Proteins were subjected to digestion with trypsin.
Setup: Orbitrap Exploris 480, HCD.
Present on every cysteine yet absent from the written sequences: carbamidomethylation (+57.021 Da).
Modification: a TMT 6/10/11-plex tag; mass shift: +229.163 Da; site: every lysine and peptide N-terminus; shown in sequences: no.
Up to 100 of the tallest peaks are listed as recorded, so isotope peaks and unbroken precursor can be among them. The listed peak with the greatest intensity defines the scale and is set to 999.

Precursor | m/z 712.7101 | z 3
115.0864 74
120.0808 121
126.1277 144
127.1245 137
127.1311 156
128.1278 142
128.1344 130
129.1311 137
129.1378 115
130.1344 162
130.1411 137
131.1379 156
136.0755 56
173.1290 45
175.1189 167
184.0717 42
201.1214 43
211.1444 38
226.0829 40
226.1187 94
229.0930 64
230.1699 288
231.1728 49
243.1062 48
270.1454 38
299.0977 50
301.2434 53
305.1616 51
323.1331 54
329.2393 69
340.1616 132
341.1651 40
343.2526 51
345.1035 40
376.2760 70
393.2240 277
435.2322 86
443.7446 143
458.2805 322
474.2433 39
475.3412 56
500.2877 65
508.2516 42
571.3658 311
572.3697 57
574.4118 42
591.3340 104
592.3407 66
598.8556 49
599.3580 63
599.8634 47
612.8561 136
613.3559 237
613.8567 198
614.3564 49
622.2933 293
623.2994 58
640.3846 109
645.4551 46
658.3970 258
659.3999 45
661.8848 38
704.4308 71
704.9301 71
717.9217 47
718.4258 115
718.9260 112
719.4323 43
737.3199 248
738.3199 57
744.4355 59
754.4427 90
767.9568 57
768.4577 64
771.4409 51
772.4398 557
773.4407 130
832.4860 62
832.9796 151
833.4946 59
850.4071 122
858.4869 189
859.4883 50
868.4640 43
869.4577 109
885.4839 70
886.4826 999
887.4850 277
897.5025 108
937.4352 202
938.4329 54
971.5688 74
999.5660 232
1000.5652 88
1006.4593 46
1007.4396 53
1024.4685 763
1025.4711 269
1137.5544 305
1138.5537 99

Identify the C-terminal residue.
Arginine (R).

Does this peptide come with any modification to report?
None to report.

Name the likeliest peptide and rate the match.
IDLSNNLISSIDNDAFR (high, 99%)

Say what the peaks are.
  120.0808 imm. F
  126.1277 reporter ion
  127.1245 reporter ion
  127.1311 reporter ion
  128.1278 reporter ion
  128.1344 reporter ion
  129.1311 reporter ion
  129.1378 reporter ion
  130.1344 reporter ion
  130.1411 reporter ion
  131.1379 reporter ion
  173.1290 int(LS-CO)
  175.1189 y1
  201.1214 int(LS)
  229.0930 int(NN)
  230.1699 cleaved tag
  231.1728 cleaved tag M+1
  305.1616 y2-NH3
  343.2526 b1
  345.1035 int(DND)
  393.2240 y3
  458.2805 b2
  508.2516 y4
  571.3658 b3
  572.3697 b3 M+1
  622.2933 y5
  623.2994 y5 M+1
  640.3846 b4-H2O
  658.3970 b4
  659.3999 b4 M+1
  737.3199 y6
  738.3199 y6 M+1
  772.4398 b5
  773.4407 b5 M+1
  850.4071 y7
  858.4869 a6
  859.4883 a6 M+1
  868.4640 b6-H2O
  869.4577 b6-NH3
  886.4826 b6
  887.4850 b6 M+1
  937.4352 y8
  938.4329 y8 M+1
  971.5688 a7
  999.5660 b7
  1000.5652 b7 M+1
  1006.4593 y9-H2O
  1007.4396 y9-NH3
  1024.4685 y9
  1025.4711 y9 M+1
  1137.5544 y10
  1138.5537 y10 M+1